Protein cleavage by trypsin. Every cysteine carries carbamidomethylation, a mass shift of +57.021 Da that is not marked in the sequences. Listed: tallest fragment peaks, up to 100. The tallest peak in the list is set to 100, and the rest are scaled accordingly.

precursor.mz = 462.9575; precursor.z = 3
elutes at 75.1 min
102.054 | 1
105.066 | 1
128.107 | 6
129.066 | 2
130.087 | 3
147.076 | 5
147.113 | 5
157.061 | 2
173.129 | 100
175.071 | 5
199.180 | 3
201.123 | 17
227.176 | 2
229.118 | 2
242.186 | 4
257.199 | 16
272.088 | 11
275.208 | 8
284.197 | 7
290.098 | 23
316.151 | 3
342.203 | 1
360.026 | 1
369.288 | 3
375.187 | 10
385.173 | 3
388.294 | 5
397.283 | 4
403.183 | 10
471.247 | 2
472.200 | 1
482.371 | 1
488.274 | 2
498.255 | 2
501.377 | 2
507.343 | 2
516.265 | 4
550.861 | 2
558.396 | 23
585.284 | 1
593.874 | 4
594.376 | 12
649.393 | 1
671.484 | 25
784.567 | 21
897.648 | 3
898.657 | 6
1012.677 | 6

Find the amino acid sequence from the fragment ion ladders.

The neutral mass of the precursor (m/z 462.9575, 3+) is 1385.851 Da.

We read the y series from the C-terminus, starting from water plus a proton (19.018):
y1 147.113: +128.095 = K
y2 275.208: +128.095 = K
y3 388.294: +113.086 = L/I
y4 501.377: +113.083 = L/I
y5 558.396: +57.019 = G
y6 671.484: +113.088 = L/I
y7 784.567: +113.083 = L/I
y8 897.648: +113.081 = L/I
y9 1012.677: +115.029 = D
Whole peptide (MH+) minus the last y ion: 374.18 = a stretch of undetermined residues

b series from the N-terminal end, starting value H+ (1.007):
b2 201.123: +200.116 = a gap that may be L/I + S, or T + V (this step gives no order)
b4 375.187: +174.064 = a mass that would fit S + S

From these steps alone: {200.116}{174.064}DLLLGLLKK. L stands for leucine or isoleucine, which have the same mass.

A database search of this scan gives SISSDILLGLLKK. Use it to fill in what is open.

Gap 200.116 -> SI (200.116)
Gap 174.064 -> SS (174.064)
Peptide mass: 1385.849 Da (calculated).

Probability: 0.99
Peak assignments: 130.087 (y1-NH3); 147.076 (internal SS-CO); 147.113 (y1); 157.061 (internal SS-H2O); 173.129 (a2); 175.071 (internal SS); 199.180 (internal IL-CO); 201.123 (b2); 227.176 (internal IL); 229.118 (internal DI); 242.186 (internal LK); 257.199 (y2-H2O); 272.088 (internal SSD-H2O); 275.208 (y2); 284.197 (internal LLG); 290.098 (internal SSD); 316.151 (internal SDI); 342.203 (internal DIL); 375.187 (b4); 388.294 (y3); 397.283 (internal ILLG); 403.183 (internal ISSD); 472.200 (b5-H2O); 501.377 (y4); 558.396 (y5); 585.284 (b6-H2O); 593.874 (y11^2+); 671.484 (y6); 784.567 (y7); 897.648 (y8); 1012.677 (y9)